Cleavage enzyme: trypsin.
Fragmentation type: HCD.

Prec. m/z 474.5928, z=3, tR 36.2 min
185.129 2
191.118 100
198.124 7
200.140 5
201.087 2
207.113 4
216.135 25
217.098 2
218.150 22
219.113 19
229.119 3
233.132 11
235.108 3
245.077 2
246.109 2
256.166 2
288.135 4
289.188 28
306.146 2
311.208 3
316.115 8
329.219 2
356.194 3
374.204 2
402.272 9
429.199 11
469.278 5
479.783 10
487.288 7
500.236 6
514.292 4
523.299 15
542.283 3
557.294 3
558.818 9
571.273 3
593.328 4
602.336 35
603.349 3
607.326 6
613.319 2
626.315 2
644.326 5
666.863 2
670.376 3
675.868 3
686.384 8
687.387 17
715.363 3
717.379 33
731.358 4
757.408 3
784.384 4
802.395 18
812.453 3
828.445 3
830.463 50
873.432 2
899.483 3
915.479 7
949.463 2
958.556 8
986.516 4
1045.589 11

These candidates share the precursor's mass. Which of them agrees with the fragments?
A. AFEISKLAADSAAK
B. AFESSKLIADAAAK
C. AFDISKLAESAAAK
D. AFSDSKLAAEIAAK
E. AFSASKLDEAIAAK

Option E, AFSASKLDEAIAAK. Count of matched b and y ions: 5 for A, 5 for B, 5 for C, 8 for D and 15 for E.

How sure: 99%
Labelled peaks: 218.150: y2; 289.188: y3; 402.272: y4; 717.379: y7; 830.463: y8; 958.556: y9; 479.783: y9++; 1045.589: y10; 523.299: y10++; 558.818: y11++; 602.336: y12++; 675.868: y13++; 219.113: b2; 306.146: b3; 949.463: b9; 200.140: y2-H2O; 812.453: y8-H2O; 514.292: y10-H2O++; 593.328: y12-H2O++; 666.863: y13-H2O++; 288.135: b3-H2O; 687.387: b7-H2O; 191.118: a2; 185.129: internal AI; 198.124: internal SK-H2O; 201.087: internal EA; 207.113: internal FS-CO; 216.135: internal SK; 217.098: internal FS-H2O; 229.119: internal LD; 235.108: internal FS; 245.077: internal DE; 246.109: internal SAS; 256.166: internal AIA; 311.208: internal SKL-H2O; 316.115: internal DEA; 329.219: internal SKL; 374.204: internal SASK; 429.199: internal LDEA